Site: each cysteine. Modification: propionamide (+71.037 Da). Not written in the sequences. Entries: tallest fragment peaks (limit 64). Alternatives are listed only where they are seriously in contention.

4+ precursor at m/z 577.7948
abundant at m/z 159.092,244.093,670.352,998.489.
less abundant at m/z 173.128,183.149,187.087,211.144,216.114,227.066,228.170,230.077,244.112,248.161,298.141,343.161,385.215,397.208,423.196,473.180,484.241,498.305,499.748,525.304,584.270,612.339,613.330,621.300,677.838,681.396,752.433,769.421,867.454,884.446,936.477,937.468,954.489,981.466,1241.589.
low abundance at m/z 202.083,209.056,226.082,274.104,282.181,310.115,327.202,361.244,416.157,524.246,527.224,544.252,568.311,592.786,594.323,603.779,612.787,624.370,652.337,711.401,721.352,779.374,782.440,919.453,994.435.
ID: DQVKPIADSLGWNDVGDHLTK [0.99]
Modified residues: none | Chemical formula: C101H158N28O34 | Explained intensity: 81% | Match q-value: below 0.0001 | From protein: Glutamyl aminopeptidase (ENPEP, Q32LQ0) | Species: Bos taurus | Precursor neutral mass: 2307.150 Da | Order not fixed by the main ion series: D1-Q2, T20-K21
Fragment annotation: 159.092 imm W | 183.149 int(PI-CO) | 202.083 int(ND-CO) | 211.144 int(PI) | 226.082 b2-H2O | 227.066 b2-NH3 | 228.170 int(VK) | 230.077 int(ND) | 244.093 b2 | 248.161 y2 | 274.104 int(ADS) | 282.181 int(PIA) | 310.115 int(GDH) | 343.161 b3 | 361.244 y3 | 385.215 y7(2+) | 397.208 int(PIAD) | 416.157 int(WND) | 423.196 int(GDHL) | 473.180 int(GWND) | 484.241 int(PIADS) | 498.305 y4 | 499.748 y9(2+) | 568.311 b5 | 584.270 y10-NH3(2+) | 592.786 y10(2+) | 612.787 y11-NH3(2+) | 613.330 y5 | 621.300 y11(2+) | 652.337 y6-H2O | 670.352 y6 | 677.838 y12(2+) | 681.396 b6 | 721.352 y13(2+) | 752.433 b7 | 769.421 y7 | 867.454 b8 | 884.446 y8 | 919.453 y17(2+) | 936.477 b9-H2O | 937.468 b9-NH3 | 954.489 b9 | 981.466 y9-NH3 | 998.489 y9 | 1241.589 y11

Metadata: This one is from Bos taurus. Recorded for this sample: strain: German Holstein; material: kidney cortex and medulla; medium: total mixed ration, 15% crude protein. Proteolytic enzyme: trypsin. The mass spectrometer was Q Exactive HF.